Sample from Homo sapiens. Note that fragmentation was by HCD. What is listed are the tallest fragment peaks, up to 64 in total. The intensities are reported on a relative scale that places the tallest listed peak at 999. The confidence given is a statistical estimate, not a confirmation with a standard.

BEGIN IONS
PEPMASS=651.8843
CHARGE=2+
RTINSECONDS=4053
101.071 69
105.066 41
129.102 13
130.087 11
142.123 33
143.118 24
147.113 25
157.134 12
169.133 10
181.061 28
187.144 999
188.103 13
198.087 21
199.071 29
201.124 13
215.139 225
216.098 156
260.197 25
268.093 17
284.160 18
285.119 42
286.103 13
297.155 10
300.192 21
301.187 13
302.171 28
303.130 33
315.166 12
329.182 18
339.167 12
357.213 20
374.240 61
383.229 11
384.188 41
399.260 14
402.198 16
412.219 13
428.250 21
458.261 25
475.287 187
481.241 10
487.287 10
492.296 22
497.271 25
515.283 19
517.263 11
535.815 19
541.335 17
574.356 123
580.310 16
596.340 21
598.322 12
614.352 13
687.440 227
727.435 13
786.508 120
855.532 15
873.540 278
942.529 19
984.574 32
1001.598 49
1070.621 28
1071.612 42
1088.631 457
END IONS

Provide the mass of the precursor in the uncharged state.
Using (m/z − 1.00728) × 2, the mass is 1301.754 Da.

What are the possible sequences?
TISQSVLVTNLK 0.99

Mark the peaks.
101.07 (imm(Q)) | 129.10 (y(1)-H2O) | 130.09 (y(1)-NH3) | 147.11 (y(1)) | 187.14 (a(2)) | 188.10 (internal SQ-CO) | 198.09 (internal SQ-H2O) | 201.12 (internal IS) | 215.14 (b(2)) | 216.10 (internal SQ) | 260.20 (y(2)) | 284.16 (b(3)-H2O) | 285.12 (internal SQS-H2O) | 297.16 (internal QSV-H2O) | 300.19 (internal SVL) | 302.17 (b(3)) | 303.13 (internal SQS) | 315.17 (internal QSV) | 329.18 (internal ISQ) | 357.21 (y(3)-NH3) | 374.24 (y(3)) | 399.26 (internal SVLV) | 402.20 (internal SQSV) | 412.22 (b(4)-H2O) | 428.25 (internal QSVL) | 458.26 (y(4)-NH3) | 475.29 (y(4)) | 492.30 (y(9)-H2O^2) | 517.26 (b(5)) | 535.82 (y(10)-H2O^2) | 574.36 (y(5)) | 598.32 (b(6)-H2O) | 687.44 (y(6)) | 786.51 (y(7)) | 855.53 (y(8)-H2O) | 873.54 (y(8)) | 984.57 (y(9)-NH3) | 1001.60 (y(9)) | 1070.62 (y(10)-H2O) | 1071.61 (y(10)-NH3) | 1088.63 (y(10))

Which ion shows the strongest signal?
The signal at m/z 187.144 corresponds to a(2), namely the first 2 residues (TI), charge 1+, minus CO.

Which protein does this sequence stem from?
Alpha-2-macroglobulin-like protein 1 (A2ML1, A8K2U0), residues 1418 to 1429.

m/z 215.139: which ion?
m/z 215.139: b(2), the first 2 residues (TI), charge 1+.

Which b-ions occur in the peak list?
b2, b3 and b5.